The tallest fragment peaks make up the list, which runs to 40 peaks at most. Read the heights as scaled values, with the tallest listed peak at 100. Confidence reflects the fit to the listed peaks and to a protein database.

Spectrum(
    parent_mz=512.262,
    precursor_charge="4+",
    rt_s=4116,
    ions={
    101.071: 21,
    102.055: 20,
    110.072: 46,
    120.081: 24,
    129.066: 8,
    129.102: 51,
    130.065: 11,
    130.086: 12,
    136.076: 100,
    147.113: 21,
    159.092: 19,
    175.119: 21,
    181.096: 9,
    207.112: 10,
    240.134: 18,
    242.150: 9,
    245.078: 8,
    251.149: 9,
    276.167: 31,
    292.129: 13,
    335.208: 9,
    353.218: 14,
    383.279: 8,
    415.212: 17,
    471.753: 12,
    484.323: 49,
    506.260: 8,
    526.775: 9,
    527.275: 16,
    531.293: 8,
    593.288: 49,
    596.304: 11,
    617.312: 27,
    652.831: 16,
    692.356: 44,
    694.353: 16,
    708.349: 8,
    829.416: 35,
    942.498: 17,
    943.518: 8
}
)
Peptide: QKLQDEAYQLHVSTETR (high, 99%)
Formula: C87H140N26O31
Intensity explained: 72%
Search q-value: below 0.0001
From protein: Dystrobrevin alpha (Dtna, A0A1Y7VLZ6)
Organism: Mus musculus
Order not shown by the fragments: Q1-E6, Y8-Q9, T14-E15
Fragment assignments:
- 101.071: a1
- 102.055: Imm-E
- 110.072: Imm-H
- 120.081: b2-H2O++
- 136.076: Imm-Y
- 175.119: y1
- 240.134: b2-NH3
- 242.150: int LQ
- 245.078: int DE
- 251.149: int LH
- 276.167: y2
- 292.129: int YQ
- 353.218: b3-NH3
- 415.212: y7++
- 471.753: y8++
- 506.260: y4
- 526.775: y9-H2O++
- 527.275: y9-NH3++
- 593.288: y5
- 596.304: b5-NH3
- 617.312: y10++
- 652.831: y11++
- 692.356: y6
- 708.349: y12-H2O++
- 829.416: y7
- 942.498: y8

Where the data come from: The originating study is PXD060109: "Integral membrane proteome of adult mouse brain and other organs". Sample organism: Mus musculus. Conditions of this sample: genotype: wild type; material: bladder; extract: integral membrane fraction (carbonate-extracted); time: adult. Proteins were subjected to digestion with trypsin.